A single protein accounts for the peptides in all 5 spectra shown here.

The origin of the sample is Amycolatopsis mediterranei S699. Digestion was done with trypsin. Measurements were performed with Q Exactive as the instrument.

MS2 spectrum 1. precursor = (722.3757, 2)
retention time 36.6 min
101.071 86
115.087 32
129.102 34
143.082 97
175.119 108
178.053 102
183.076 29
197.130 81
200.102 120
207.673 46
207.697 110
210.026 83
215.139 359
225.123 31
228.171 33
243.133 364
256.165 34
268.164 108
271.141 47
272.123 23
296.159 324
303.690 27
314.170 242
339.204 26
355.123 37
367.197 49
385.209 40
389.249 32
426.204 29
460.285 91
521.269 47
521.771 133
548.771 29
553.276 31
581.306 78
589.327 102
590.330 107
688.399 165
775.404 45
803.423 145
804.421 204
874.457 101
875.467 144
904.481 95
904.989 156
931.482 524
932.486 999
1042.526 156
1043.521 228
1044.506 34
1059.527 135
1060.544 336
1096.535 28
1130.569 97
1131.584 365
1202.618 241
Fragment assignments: 931.482 y9, 243.133 b2, 215.139 a2, 296.159 b3-H2O, 314.170 b3, 688.399 y6, 1042.526 y10-NH3, 803.423 y7, 1059.527 y10, 200.102 int(AQ), 175.119 y1, 589.327 y5, 874.457 y8, 1130.569 y11, 143.082 int(AA), 460.285 y4, 101.071 imm. Q, 367.197 b4-H2O, 521.269 y10-H2O++, 271.141 int(AAQ), 385.209 b4, 256.165 int(LAA), 115.087 int(AA-CO), 389.249 y3, 225.123 b2-H2O
Peptide call: ELAAQGADVEATIR (confidence 99%)

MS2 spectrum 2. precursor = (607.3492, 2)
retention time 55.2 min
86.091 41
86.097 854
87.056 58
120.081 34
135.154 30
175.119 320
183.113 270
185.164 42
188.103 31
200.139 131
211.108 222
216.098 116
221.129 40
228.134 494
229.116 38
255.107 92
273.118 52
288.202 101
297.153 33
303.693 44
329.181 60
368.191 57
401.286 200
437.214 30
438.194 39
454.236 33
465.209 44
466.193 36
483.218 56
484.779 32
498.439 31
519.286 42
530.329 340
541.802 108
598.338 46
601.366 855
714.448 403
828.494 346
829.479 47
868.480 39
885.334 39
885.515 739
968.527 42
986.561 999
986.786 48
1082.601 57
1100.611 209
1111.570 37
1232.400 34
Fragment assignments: 986.561 y9, 601.366 y5, 86.097 imm. L/I, 885.515 y8, 228.134 b2, 714.448 y6, 828.494 y7, 530.329 y4, 175.119 y1, 211.108 b2-NH3, 1100.611 y10, 401.286 y3, 200.139 a2, 216.098 int(NT), 541.802 y10-H2O++, 288.202 y2, 255.107 int(NTG-H2O), 329.181 b3, 87.056 imm. N, 1082.601 y10-H2O, 368.191 b4-H2O, 483.218 b5-NH3, 273.118 int(NTG), 598.338 precursor-H2O++, 868.480 y8-NH3, 484.779 y9-H2O++, 188.103 int(NT-CO)
Peptide call: LNTGNLAELIR (confidence 99%)

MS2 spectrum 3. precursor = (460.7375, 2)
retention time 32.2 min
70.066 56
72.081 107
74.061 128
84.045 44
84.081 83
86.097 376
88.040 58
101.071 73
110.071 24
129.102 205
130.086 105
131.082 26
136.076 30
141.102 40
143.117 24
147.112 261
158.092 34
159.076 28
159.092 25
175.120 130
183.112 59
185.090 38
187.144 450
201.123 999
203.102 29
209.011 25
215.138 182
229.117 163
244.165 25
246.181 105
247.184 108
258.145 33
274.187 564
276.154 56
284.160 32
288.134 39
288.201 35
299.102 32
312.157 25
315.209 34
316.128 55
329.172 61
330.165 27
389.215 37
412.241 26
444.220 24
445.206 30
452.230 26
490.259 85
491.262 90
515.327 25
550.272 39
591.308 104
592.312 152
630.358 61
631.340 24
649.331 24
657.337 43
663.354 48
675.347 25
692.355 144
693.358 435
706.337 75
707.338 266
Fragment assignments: 201.123 a2, 274.187 y2, 187.144 int(LT-CO), 86.097 imm. L/I, 215.138 int(LT), 229.117 b2, 692.355 y6, 175.120 y1, 74.061 imm. T, 72.081 imm. V, 591.308 y5, 490.259 y4, 88.040 a1, 185.090 int(TT-H2O), 389.215 y3, 158.092 y1-NH3, 203.102 int(TT), 330.165 b3, 312.157 b3-H2O
Peptide call: DLTTTDVR (confidence 99%)

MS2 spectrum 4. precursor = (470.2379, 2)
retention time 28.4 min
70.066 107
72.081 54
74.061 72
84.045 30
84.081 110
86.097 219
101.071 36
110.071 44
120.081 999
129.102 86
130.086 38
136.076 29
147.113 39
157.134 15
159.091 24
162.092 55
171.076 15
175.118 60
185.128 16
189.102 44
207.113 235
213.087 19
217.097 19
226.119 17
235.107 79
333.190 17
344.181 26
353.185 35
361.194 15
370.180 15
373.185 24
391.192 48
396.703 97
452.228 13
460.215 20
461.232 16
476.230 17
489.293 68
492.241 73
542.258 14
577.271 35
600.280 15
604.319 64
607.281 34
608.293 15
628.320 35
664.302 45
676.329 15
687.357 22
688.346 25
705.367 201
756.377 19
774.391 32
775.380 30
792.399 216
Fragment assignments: 120.081 imm. F, 207.113 a2, 792.399 y6, 705.367 y5, 84.081 imm. K-NH3, 396.703 y6++, 129.102 y1-H2O, 235.107 b2, 74.061 imm. T, 489.293 y3, 604.319 y4, 147.113 y1, 130.086 y1-NH3, 353.185 y5++, 607.281 b5, 774.391 y6-H2O, 775.380 y6-NH3, 344.181 y5-H2O++, 688.346 y5-NH3, 373.185 int(TDR), 159.091 imm. W, 687.357 y5-H2O, 460.215 int(STDR), 217.097 b2-H2O, 333.190 y2, 461.232 precursor-H2O++
Peptide call: FSTDRWK (confidence 99%)

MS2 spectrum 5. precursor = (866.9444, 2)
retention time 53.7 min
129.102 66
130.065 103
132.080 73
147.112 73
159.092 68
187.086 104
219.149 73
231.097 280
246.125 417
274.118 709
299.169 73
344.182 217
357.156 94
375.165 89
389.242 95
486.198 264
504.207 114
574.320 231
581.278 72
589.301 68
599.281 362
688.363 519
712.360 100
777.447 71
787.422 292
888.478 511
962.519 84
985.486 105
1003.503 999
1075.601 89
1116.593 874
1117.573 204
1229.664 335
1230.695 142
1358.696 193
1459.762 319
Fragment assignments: 1003.503 y9, 1116.593 y10, 274.118 b2, 688.363 y6, 888.478 y8, 246.125 a2, 599.281 b5-H2O, 1229.664 y11, 1459.762 y13, 787.422 y7, 231.097 int(TE), 486.198 b4-H2O, 574.320 y5, 344.182 int(TEL), 1358.696 y12, 504.207 b4, 985.486 y9-H2O, 712.360 b6-H2O, 389.242 y3, 357.156 b3-H2O, 375.165 b3, 147.112 y1, 299.169 int(GQL), 159.092 imm. W, 129.102 y1-H2O
Peptide call: SWTELLDTVNGQLEK (confidence 99%)

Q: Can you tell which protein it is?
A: Transaldolase (tal, A0A9R0NVB3).

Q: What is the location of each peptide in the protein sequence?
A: LNTGNLAELIR (26-36), ELAAQGADVEATIR (66-79), DLTTTDVR (80-87), FSTDRWK (247-253), SWTELLDTVNGQLEK (353-367).

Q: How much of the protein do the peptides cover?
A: They cover 55 of 370 residues (15%).